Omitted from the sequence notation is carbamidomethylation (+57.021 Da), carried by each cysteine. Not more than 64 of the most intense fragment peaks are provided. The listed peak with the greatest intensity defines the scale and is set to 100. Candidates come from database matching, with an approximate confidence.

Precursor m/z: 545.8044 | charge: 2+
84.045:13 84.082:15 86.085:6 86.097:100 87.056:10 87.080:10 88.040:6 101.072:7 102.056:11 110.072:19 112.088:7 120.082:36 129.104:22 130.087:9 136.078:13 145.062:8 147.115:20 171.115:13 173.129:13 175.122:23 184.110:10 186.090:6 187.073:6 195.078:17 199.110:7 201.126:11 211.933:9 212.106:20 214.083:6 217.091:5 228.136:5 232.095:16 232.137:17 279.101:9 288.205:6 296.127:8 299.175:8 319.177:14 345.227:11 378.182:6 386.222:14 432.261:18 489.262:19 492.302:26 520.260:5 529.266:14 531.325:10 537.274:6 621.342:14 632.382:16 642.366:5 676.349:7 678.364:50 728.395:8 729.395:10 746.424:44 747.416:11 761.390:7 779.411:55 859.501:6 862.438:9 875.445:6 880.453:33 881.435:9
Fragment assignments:
| m/z | ion |
|---|---|
| 175.122 | y1 |
| 319.177 | y3 |
| 432.261 | y4 |
| 531.325 | y5 |
| 632.382 | y6 |
| 746.424 | y7 |
| 859.501 | y8 |
| 145.062 | b2 |
| 232.095 | b3 |
| 729.395 | y7-NH3 |
| 214.083 | b3-H2O |
| 86.097 | imm. L/I |
| 87.056 | imm. N |
| 112.088 | imm. R-NH3 |
Proposed peptide: SGSINTVLGSR 99%
Formula: C44H79N15O17
Precursor error: +15.0 ppm
Bond coverage: 8 of 10
Protein match: Perilipin-2 (PLIN2, Q99541)
Location: 157-167
Peptide ends: one end was not made by the enzyme
Order taken from the database: S1-G2, G9-S10

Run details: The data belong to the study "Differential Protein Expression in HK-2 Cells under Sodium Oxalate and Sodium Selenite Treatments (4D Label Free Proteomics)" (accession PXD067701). Sampled organism(s): Homo sapiens. The sample: strain: HK-2; material: cells; treatment: sodium oxalate. Peptides were generated by digestion with trypsin. Instrument used: Q Exactive. Fragmentation used: HCD.